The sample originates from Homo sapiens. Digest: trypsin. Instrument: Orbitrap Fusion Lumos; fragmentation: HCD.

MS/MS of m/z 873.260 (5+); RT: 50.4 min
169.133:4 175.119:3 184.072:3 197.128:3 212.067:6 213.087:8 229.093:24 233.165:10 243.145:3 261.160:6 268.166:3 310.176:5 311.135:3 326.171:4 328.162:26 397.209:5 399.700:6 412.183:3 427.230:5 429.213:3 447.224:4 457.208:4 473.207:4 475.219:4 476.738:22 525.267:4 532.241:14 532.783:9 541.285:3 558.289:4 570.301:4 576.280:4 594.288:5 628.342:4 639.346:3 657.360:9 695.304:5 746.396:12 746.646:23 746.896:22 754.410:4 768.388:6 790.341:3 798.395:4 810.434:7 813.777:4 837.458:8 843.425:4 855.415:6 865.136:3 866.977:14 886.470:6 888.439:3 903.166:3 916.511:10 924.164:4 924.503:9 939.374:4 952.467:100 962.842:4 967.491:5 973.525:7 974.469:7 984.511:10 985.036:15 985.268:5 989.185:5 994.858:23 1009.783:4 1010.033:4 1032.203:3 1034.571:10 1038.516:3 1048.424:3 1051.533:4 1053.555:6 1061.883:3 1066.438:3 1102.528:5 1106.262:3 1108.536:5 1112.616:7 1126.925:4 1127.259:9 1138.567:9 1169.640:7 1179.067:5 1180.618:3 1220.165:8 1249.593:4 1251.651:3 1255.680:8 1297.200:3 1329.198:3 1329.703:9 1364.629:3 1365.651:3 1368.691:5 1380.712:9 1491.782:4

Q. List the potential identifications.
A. NNVVSVNKEPVAEPDIM[Oxidation]ATNGVVHVITNVLQPPANRPQER
Conf.: 99%

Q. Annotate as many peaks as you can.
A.
175.119: y1
212.067: b2-NH3
229.093: b2
268.166: internal PVA
311.135: b3-NH3
326.171: internal EPV
328.162: b3
397.209: internal EPVA
427.230: b4
473.207: internal PDIM[Oxidation]
532.783: y9^2
541.285: b10^2
810.434: y14^2
813.777: y22^3
837.458: y23^3
866.977: y15^2
886.470: y24^3
916.511: y16^2
924.164: y25^3
924.503: y25^3 M+1
984.511: b9
985.036: y17^2
994.858: y27^3
1034.571: y18^2
1112.616: y20^2
1126.925: y31^3
1127.259: y31^3 M+1
1169.640: y21^2
1220.165: y22^2
1255.680: y23^2
1297.200: y24-CH4SO^2
1329.198: y24^2
1329.703: y24^2 M+1
1380.712: b13
1491.782: y27^2

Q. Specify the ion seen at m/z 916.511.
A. The signal at m/z 916.511 is annotated y16^2: the last 16 residues (VITNVLQPPANRPQER), charge 2+.

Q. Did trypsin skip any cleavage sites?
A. Missed cleavages: 1; C-terminal to K8.